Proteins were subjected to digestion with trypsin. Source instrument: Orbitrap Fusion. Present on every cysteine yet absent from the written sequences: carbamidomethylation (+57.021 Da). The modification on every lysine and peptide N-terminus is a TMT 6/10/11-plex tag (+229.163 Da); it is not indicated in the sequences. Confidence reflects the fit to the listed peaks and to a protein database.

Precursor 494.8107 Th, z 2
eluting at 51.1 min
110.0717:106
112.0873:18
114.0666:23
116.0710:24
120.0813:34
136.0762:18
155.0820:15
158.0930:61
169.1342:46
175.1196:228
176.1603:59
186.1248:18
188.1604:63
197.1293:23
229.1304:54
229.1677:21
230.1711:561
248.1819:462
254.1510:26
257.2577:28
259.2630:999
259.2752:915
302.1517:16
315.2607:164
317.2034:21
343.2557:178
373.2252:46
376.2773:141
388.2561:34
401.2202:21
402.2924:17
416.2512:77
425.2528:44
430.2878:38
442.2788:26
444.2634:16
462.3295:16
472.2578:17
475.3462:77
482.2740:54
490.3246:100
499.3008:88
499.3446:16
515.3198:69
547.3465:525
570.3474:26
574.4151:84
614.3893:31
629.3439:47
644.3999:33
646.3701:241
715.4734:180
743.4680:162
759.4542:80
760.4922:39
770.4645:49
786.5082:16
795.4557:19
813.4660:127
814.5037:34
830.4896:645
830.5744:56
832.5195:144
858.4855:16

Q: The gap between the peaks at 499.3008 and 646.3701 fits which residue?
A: It works out to 147.0693, which fits phenylalanine (F) (residue mass 147.0684).

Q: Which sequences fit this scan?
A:
1) IFGPVAR (confidence 99%)

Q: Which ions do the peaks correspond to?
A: 175.1196 [y1] | 442.2788 [y4] | 499.3008 [y5] | 646.3701 [y6] | 343.2557 [b1] | 490.3246 [b2] | 547.3465 [b3] | 644.3999 [b4] | 743.4680 [b5] | 814.5037 [b6] | 158.0930 [y1-NH3] | 229.1304 [y2-NH3] | 425.2528 [y4-NH3] | 482.2740 [y5-NH3] | 629.3439 [y6-NH3] | 315.2607 [a1] | 462.3295 [a2] | 715.4734 [a5] | 786.5082 [a6] | 254.1510 [int GPV] | 302.1517 [int FGP] | 401.2202 [int FGPV] | 112.0873 [imm(R-NH3)] | 120.0813 [imm(F)] | 230.1711 [whole tag]

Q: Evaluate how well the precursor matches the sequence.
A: 0.0 ppm, based on a calculated m/z of 494.8107.

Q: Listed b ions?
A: b1, b2, b3, b4, b5 and b6.

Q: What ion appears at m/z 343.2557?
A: It is b1 at m/z 343.2557: the first residue (I), charge 1+.

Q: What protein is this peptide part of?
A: Large ribosomal subunit protein uL14 (rplN, P12875), residues 98 to 104.